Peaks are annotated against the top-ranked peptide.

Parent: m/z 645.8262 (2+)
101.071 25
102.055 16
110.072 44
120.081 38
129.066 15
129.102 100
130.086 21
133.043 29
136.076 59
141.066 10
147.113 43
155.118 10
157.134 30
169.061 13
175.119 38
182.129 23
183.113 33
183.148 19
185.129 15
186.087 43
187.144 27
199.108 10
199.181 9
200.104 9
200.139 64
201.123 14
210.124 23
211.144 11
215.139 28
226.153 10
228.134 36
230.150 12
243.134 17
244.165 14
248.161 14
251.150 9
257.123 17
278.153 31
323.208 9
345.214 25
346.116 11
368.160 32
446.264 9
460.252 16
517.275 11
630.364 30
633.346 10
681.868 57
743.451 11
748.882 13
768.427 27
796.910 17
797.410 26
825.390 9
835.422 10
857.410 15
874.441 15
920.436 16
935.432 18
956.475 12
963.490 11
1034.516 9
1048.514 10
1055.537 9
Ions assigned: 101.071 is immonium Q, 120.081 is immonium F, 169.061 is b2-NH3, 175.119 is y1, 186.087 is b2, 257.123 is b3, 460.252 is y4, 835.422 is y7, 963.490 is y8, 1034.516 is y9
Best match: ANAAQDFLPTSR (90%)
Formula: C55H87N17O19 | Calculated monoisotopic mass: 1289.6364 Da | Precursor error: +1.1 ppm | Explained intensity: 16% | Backbone bonds with an ion: 6 of 11 | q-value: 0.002 | Organism: Homo sapiens

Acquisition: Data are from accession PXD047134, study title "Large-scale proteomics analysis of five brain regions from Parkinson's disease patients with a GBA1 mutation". This one is from Homo sapiens. Recorded for this sample: material: brain tissue; clinical group: idiopathic Parkinson's disease. Digest: trypsin. These are HCD spectra acquired on Q Exactive HF.